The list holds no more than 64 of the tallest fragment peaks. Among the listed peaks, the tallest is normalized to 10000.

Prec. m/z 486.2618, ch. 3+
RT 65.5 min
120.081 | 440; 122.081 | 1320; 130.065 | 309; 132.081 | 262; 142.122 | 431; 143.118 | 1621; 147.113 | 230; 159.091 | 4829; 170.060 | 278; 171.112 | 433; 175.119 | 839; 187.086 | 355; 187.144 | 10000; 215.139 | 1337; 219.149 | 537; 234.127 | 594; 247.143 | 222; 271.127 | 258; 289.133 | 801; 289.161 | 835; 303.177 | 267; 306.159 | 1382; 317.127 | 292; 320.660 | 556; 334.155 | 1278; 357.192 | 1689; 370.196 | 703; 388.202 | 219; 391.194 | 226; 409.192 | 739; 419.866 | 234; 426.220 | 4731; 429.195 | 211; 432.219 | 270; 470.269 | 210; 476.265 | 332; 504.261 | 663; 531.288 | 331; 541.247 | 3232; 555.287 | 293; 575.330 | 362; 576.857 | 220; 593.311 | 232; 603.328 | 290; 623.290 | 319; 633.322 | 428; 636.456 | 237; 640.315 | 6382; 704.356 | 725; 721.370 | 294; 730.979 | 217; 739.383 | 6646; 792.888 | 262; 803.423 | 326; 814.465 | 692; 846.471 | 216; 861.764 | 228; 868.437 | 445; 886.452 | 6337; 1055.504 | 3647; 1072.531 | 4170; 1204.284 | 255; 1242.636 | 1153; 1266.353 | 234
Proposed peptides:
- TLGIWFVVDHNR - very strong
Modifications: none
Formula: C68H101N19O17
Mass error: +0.9 ppm
Matched intensity: 85%
Measured neutral mass: 1455.764 Da
Order not fixed by the main ion series: T1-L2
Labelled peaks: 175.119 y1, 289.161 y2, 426.220 y3, 541.247 y4, 271.127 y4^2+, 640.315 y5, 320.660 y5^2+, 739.383 y6, 370.196 y6^2+, 886.452 y7, 1072.531 y8, 593.311 y9^2+, 1242.636 y10, 215.139 b2, 409.192 y3-17, 623.290 y5-17, 721.370 y6-18, 868.437 y7-18, 1055.504 y8-17, 633.322 b11-17^2+, 187.144 a2, 143.118 LG-28 internal, 171.112 LG internal, 219.149 FV-28 internal, 247.143 FV internal, 306.159 WF-28 internal, 334.155 WF internal, 357.192 GIW internal, 504.261 GIWF internal, 120.081 imm F, 159.091 imm W

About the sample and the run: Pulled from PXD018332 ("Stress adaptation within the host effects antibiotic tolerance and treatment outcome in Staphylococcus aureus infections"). Origin (species): Staphylococcus aureus. The protein sample was treated with trypsin for digestion. Mass spectrometer used: Q Exactive.